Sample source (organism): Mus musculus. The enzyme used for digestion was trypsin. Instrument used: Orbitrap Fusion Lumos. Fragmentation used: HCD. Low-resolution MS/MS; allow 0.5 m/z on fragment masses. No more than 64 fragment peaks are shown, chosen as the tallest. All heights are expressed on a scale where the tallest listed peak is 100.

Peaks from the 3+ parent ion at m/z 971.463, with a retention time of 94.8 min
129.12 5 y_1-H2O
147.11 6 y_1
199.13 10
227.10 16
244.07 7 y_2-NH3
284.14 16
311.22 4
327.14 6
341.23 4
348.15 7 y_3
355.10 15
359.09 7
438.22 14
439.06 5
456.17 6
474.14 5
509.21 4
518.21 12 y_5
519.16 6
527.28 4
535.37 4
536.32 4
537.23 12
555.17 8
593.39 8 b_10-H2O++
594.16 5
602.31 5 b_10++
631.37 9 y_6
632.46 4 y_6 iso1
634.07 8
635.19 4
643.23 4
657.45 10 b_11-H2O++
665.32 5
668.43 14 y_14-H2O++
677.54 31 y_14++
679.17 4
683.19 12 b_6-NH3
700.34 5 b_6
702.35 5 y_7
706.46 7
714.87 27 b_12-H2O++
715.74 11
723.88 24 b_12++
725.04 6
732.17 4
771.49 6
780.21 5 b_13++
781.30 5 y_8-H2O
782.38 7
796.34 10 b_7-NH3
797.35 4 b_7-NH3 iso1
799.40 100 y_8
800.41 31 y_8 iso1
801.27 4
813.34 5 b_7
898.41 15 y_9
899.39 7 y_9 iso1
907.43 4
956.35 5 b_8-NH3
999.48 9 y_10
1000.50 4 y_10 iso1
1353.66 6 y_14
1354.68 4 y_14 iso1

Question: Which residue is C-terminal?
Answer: Lysine (K)

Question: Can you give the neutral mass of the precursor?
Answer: That works out to 2911.367 Da: (m/z − 1.00728) × 3.

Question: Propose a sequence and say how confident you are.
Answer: QSLSHM(+15.99)LC(+57.02)DDQDLPEGATVPALGLSNK (0.99)

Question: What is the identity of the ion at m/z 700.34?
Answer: That's b_6 at m/z 700.34, in other words the first 6 residues (QSLSHM), charge 1+.

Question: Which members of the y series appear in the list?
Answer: y1, y3, y5, y6, y7, y8, y9, y10 and y14.